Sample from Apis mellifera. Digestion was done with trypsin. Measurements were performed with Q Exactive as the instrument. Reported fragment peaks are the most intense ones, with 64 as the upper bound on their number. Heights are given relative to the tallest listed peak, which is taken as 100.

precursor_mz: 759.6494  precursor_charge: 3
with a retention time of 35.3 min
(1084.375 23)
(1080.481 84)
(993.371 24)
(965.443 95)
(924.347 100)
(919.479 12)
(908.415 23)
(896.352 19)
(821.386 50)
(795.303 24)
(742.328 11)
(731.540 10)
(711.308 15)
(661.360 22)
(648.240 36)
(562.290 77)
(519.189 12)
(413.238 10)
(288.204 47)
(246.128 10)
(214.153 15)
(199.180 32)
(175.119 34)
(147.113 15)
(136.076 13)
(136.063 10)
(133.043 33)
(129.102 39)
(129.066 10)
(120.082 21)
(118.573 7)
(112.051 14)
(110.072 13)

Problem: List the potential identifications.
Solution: C(cam)RSDEFEC(cam)LDGSC(cam)VSQTAR
Certainty: high

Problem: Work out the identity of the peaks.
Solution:
* 120.082 = Imm-F
* 133.043 = a1
* 175.119 = y1
* 519.189 = b4
* 562.290 = y5
* 648.240 = b5
* 661.360 = y6
* 795.303 = b6
* 821.386 = y7
* 896.352 = a7
* 908.415 = y8
* 924.347 = b7
* 965.443 = y9
* 1080.481 = y10
* 1084.375 = b8

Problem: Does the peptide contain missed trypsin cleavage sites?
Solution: The number of missed sites is 1: after R2.